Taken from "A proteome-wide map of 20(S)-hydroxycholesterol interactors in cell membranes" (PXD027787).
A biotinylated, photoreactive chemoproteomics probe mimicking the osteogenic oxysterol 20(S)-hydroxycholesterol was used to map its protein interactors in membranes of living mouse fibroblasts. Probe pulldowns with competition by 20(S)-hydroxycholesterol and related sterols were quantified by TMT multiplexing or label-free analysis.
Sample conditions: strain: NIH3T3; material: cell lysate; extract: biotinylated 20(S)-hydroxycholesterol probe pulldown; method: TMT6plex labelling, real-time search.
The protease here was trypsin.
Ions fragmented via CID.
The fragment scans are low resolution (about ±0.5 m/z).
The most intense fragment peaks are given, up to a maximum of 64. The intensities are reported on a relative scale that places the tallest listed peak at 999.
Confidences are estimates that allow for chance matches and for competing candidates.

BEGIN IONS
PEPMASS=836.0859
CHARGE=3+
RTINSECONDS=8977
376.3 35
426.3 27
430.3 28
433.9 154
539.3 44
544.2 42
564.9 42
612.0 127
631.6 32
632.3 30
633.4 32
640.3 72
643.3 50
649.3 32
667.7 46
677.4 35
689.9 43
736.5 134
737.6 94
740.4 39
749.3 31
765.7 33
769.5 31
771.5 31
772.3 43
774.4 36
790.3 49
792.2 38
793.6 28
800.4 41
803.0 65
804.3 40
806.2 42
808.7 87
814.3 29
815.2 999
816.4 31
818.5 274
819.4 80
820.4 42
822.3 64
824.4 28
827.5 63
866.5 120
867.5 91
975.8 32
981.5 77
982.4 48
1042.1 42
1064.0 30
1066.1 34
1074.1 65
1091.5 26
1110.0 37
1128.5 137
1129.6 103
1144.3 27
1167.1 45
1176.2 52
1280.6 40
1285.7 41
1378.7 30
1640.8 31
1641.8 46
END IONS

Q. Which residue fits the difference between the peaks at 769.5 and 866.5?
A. A residue mass of 97.1, that of proline (P), matches the observed gap of 97.0.

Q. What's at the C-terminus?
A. R (arginine).

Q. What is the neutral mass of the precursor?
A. The expression (m/z − 1.00728) × 3 evaluates to 2505.236 Da.

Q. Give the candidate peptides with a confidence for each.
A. [+229.1629]-FIM[+15.9949]VPSGNMGVFDPTEIHNR
Match confidence: firm

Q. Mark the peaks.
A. 426.3 [y3], 433.9 [y7^2], 539.3 [y4], 564.9 [y9^2], 612.0 [b9^2], 640.3 [b10^2], 689.9 [b11^2], 736.5 [b4], 765.7 [y13^2], 769.5 [y6], 866.5 [y7], 981.5 [y8], 982.4 [y8 isotope], 1091.5 [b8], 1128.5 [y9], 1129.6 [y9 isotope], 1378.7 [b11], 1640.8 [b13]

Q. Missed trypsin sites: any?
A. No.

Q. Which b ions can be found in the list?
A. b4, b8, b9, b10, b11 and b13.